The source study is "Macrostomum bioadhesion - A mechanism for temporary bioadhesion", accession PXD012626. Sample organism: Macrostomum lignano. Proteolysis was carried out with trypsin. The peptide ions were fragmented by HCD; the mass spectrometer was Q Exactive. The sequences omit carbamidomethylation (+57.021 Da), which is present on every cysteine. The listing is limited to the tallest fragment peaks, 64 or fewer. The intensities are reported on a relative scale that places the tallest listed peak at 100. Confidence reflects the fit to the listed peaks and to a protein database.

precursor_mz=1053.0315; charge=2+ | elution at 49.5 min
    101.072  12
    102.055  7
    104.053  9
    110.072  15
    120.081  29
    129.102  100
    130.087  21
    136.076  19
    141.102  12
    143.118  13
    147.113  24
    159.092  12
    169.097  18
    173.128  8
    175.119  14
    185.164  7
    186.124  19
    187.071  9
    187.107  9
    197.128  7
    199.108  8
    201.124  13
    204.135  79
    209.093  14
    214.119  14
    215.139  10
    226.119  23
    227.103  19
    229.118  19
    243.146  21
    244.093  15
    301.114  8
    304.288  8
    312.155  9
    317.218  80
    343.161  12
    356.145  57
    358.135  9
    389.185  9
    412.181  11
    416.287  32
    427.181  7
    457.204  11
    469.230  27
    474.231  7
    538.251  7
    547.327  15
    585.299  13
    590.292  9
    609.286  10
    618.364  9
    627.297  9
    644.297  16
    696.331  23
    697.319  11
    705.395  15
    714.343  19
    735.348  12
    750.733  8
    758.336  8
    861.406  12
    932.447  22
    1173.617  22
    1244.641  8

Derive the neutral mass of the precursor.
2104.048 Da, which is the difference m/z − 1.00728 multiplied by 2.

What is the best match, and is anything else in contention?
VGGENKEFAPEEISAMVLGK
Estimated confidence: very strong, 99%
Not ruled out: none close

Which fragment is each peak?
102.06 imm(E)
104.05 imm(M)
120.08 imm(F)
129.10 a2
130.09 y1-NH3
141.10 internal-AP-CO
147.11 y1
169.10 internal-AP
173.13 internal-IS-CO
186.12 a3
187.07 internal-GE
187.11 y2-NH3
199.11 internal-PE-CO
201.12 internal-IS
204.14 y2
209.09 internal-PE-H2O
214.12 b3
227.10 internal-PE
243.15 internal-NK
244.09 internal-EN
301.11 internal-GEN
317.22 y3
343.16 b4
356.15 internal-PEE
358.14 internal-GGEN
389.19 internal-SAMV
416.29 y4
427.18 internal-APEE
457.20 b5
469.23 internal-PEEI
547.33 y5
585.30 b6
618.36 y6
627.30 internal-PEEISA
644.30 b12++
696.33 b7-H2O
697.32 b7-NH3
705.40 y7
714.34 b7
735.35 b14-H2O++
861.41 b8
932.45 b9
1173.62 y11

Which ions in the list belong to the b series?
b3, b4, b5, b6, b7, b8, b9 and b12.

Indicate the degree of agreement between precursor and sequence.
The deviation from the calculated m/z of 1053.0328 is -1.2 ppm.

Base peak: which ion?
Assignment for m/z 129.102: a2, i.e. the first 2 residues (VG), charge 1+, minus CO.

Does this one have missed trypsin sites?
Yes; the enzyme missed 1, after K6.